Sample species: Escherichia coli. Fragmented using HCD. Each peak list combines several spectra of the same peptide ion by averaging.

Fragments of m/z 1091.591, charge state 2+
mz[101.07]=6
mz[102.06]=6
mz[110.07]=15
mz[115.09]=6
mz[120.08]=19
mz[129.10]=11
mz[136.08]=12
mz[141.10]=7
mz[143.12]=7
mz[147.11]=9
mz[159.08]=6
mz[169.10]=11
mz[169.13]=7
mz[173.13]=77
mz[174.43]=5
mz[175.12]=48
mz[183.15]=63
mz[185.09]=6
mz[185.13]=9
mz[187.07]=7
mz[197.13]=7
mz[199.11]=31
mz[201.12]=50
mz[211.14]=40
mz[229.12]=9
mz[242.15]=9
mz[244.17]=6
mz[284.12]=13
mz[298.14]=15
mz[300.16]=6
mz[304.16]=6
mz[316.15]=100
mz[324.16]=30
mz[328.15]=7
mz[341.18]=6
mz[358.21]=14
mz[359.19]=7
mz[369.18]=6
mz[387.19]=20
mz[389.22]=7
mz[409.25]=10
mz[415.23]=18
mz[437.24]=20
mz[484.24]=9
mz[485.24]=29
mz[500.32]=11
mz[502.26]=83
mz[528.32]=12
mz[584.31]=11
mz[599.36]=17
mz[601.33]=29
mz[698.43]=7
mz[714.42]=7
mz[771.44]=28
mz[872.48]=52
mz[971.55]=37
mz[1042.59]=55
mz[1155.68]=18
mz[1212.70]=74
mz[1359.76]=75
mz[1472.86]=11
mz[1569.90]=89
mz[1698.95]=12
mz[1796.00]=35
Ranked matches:
* SIDAPEPIFGLAVTGIVPTER | 0.99
Modified residues: none | Molecular formula: C99H160N24O31 | Explained intensity: 92% | Bond coverage: 18 of 20 | Taxon: Escherichia coli | Order taken from the database: S1-I2, P18-T19
Identified fragments: 175.12 is y1; 304.16 is y2; 502.26 is y4; 601.33 is y5; 714.42 is y6; 771.44 is y7; 872.48 is y8; 971.55 is y9; 1042.59 is y10; 1155.68 is y11; 1212.70 is y12; 1359.76 is y13; 1472.86 is y14; 1569.90 is y15; 1698.95 is y16; 1796.00 is y17; 201.12 is b2; 316.15 is b3; 387.19 is b4; 484.24 is b5; 485.24 is y4-NH3; 584.31 is y5-NH3; 298.14 is b3-H2O; 369.18 is b4-H2O; 173.13 is a2; 359.19 is a4; 141.10 is internal AP-CO; 159.08 is internal TG; 169.10 is internal AP; 169.13 is internal VP-CO; 183.15 is internal PI-CO; 185.13 is internal LA; 187.07 is internal DA; 197.13 is internal VP; 199.11 is internal PT; 211.14 is internal PI; 229.12 is internal ID; 242.15 is internal GLA; 284.12 is internal DAP; 300.16 is internal IDA; 324.16 is internal PEP; 328.15 is internal PTE; 358.21 is internal PIF; 389.22 is internal FGLA; 415.23 is internal PIFG; 437.24 is internal PEPI; 528.32 is internal PIFGL; 599.36 is internal PIFGLA; 102.06 is imm E; 120.08 is imm F